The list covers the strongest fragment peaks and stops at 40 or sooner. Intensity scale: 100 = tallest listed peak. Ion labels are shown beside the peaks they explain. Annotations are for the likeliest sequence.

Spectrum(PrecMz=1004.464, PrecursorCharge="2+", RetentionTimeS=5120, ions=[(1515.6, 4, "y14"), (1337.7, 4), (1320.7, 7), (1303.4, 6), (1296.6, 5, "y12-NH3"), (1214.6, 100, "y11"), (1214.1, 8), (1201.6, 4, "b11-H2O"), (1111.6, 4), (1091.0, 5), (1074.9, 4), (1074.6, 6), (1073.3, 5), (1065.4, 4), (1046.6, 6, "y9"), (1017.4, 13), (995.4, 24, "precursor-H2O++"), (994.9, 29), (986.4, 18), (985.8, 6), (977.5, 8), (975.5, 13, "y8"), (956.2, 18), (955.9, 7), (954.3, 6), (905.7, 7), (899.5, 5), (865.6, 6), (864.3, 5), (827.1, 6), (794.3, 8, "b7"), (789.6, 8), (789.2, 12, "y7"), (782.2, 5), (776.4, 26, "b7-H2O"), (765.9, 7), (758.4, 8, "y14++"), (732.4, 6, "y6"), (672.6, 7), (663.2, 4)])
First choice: IDTYTTVPAAWGPSDEER 90%
Molecular formula: C88H130N22O32
Backbone bonds with an ion: 6 of 17
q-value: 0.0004
From protein: Uroporphyrinogen-III synthase (AB1Y20_010809, A0AB34ISV9)
Residues: 189-206
Species: Prymnesium parvum
Observed mass: 2006.913 Da
Order not fixed by the main ion series: I1-Y4, T5-V7, P8-A9, P13-R18

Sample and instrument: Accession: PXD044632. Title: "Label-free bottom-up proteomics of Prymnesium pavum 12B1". Sample species: Prymnesium parvum. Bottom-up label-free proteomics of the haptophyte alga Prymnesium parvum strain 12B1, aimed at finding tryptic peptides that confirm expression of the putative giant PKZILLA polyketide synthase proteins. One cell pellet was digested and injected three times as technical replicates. The sample: strain: 12B1; material: lyophilized cell pellet; extract: tryptic peptides (urea/SDS lysate). The digest was prepared with trypsin. Spectra were acquired by CID fragmentation; the instrument was Orbitrap Fusion. The fragment scans are low resolution (about ±0.5 m/z).